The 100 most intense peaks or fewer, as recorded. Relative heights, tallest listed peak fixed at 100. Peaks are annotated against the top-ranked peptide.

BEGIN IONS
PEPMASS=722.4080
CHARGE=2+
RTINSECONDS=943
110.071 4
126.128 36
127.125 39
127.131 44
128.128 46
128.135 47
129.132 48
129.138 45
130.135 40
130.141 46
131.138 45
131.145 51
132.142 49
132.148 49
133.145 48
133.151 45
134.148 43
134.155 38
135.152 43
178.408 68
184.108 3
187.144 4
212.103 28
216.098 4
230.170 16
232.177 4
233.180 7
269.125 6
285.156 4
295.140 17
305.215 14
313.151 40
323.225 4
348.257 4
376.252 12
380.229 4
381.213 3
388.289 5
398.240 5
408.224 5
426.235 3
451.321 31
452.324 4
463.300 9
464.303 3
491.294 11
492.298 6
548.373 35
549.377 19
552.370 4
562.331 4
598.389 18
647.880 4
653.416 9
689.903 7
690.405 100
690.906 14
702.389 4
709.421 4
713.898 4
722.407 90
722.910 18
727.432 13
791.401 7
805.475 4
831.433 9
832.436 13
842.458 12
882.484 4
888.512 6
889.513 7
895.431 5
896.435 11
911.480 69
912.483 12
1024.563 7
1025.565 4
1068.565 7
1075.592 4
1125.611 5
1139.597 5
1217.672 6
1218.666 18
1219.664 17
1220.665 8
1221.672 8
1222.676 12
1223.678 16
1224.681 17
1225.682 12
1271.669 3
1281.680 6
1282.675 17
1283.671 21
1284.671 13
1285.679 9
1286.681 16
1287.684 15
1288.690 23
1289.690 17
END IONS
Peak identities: y1 +K[TMTpro] = 451.321, y2 +T = 552.370, y3 +T = 653.416, y5 +ND = 882.484, y6 +W = 1068.565, b1 +[TMTpro]-A = 376.252, b2 +W = 562.331, b4 +ND = 791.401, a1 = 348.257, precursor-NH3++ = 713.898, precursor++ = 722.407, cleaved tag = 305.215, reporter ion = 126.128, reporter ion = 127.125, reporter ion = 127.131, reporter ion = 128.128, reporter ion = 128.135, reporter ion = 129.132, reporter ion = 129.138, reporter ion = 130.135, reporter ion = 130.141, reporter ion = 131.138, reporter ion = 131.145, reporter ion = 132.142, reporter ion = 132.148, reporter ion = 133.145, reporter ion = 133.151, reporter ion = 134.148, reporter ion = 134.155, reporter ion = 135.152, y1 13C = 452.324, precursor++ 13C = 722.910
First choice: [TMTpro]-AWNDTTK[TMTpro] - strong
Error: -0.0 ppm
Taxon: Homo sapiens
Neutral mass: 1442.801 Da

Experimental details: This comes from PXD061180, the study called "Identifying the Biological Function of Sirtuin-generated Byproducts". The sample comes from Homo sapiens. Conditions of this sample: strain: HCT116; material: cell lysate; extract: soluble fraction after 48-58 °C heat gradient; multiplexed treatments: water control, O-acetyl-ADP-ribose, ADP-ribose, nicotinamide, NAD, AMP (1 mM each). The protease here was trypsin. Acquisition details: instrument Orbitrap Fusion Lumos, fragmentation HCD.